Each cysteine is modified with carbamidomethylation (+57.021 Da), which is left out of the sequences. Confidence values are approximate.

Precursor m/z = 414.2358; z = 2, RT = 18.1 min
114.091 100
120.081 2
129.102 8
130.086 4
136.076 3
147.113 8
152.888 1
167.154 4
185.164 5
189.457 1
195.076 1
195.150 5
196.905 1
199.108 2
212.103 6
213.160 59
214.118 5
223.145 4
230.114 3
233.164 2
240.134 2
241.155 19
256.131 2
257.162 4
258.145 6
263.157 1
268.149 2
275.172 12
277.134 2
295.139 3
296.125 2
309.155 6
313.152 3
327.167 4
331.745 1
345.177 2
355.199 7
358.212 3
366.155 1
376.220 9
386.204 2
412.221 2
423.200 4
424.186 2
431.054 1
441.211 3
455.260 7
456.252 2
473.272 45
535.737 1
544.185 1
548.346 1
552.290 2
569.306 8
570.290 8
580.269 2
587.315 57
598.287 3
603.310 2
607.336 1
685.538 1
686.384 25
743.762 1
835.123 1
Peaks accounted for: 114.091 [a1] | 129.102 [y1-H2O] | 130.086 [y1-NH3] | 147.113 [y1] | 199.108 [int. PT] | 212.103 [int. NP] | 213.160 [a2] | 214.118 [int. VN] | 223.145 [b2-H2O] | 230.114 [int. TQ] | 241.155 [b2] | 257.162 [y2-H2O] | 258.145 [y2-NH3] | 275.172 [y2] | 295.139 [int. NPT-H2O] | 309.155 [int. PTQ-H2O] | 313.152 [int. NPT] | 327.167 [int. PTQ] | 355.199 [b3] | 358.212 [y3-H2O] | 376.220 [y3] | 412.221 [int. VNPT] | 441.211 [int. NPTQ] | 455.260 [y4-H2O] | 473.272 [y4] | 569.306 [y5-H2O] | 570.290 [y5-NH3] | 587.315 [y5] | 686.384 [y6]
What it could be:
- (ac)-VVNPTQK (confidence 99%)
Error: +2.6 ppm | Cleavages seen: 6 of 6 | Residues the ladder does not order: none

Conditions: The specimen is from Homo sapiens. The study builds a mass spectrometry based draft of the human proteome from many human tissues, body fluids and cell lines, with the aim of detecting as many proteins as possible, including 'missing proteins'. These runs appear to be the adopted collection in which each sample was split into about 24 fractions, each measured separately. The peptides come from proteins digested with trypsin. Tandem mass spectra were obtained by HCD.